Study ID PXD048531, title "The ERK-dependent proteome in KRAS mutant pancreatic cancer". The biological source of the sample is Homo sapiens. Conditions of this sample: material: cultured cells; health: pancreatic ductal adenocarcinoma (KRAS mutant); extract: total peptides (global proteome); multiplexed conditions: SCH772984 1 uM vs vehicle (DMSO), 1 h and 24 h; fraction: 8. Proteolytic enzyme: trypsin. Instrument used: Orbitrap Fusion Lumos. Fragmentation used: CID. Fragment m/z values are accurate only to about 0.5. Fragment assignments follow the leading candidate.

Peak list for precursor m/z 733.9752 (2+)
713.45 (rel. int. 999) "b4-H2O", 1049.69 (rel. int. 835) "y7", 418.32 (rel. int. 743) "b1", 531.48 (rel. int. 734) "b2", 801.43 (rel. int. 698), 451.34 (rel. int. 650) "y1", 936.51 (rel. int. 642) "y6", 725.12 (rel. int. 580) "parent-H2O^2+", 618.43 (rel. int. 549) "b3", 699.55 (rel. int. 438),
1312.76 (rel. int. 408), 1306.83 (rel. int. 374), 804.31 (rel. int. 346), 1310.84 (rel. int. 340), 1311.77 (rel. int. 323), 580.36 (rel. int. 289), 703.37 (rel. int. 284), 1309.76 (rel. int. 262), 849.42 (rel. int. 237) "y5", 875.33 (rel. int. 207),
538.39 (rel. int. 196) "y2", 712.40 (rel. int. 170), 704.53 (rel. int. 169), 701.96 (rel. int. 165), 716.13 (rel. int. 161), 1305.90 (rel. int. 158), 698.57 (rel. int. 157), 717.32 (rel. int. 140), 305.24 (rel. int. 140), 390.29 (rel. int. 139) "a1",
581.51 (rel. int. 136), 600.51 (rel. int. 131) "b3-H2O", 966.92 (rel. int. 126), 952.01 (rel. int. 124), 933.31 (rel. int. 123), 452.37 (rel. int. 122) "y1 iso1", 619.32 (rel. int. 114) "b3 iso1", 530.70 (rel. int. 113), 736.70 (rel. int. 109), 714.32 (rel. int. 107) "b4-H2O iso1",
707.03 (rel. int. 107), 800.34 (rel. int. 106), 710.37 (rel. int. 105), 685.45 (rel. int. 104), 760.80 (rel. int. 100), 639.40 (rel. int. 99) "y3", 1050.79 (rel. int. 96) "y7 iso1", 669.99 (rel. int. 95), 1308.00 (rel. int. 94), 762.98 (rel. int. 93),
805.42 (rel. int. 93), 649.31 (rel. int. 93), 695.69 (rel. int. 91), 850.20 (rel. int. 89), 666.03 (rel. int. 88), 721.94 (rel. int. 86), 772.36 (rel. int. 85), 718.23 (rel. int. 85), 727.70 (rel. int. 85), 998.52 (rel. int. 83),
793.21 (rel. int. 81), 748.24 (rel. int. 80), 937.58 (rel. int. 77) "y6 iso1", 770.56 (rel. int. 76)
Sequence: (tmtpro)-LISLPTSK(tmtpro) (0.99)
Modified residues: a TMTpro tag on the N-terminus and a TMTpro tag on K8
Formula: C55[13C]14H121N11[15N]4O18
Backbone bonds with an ion: 6 of 7
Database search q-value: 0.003
Protein match: Mismatch repair endonuclease PMS2 (PMS2, P54278)
Species: Homo sapiens
Measured neutral mass: 1465.936 Da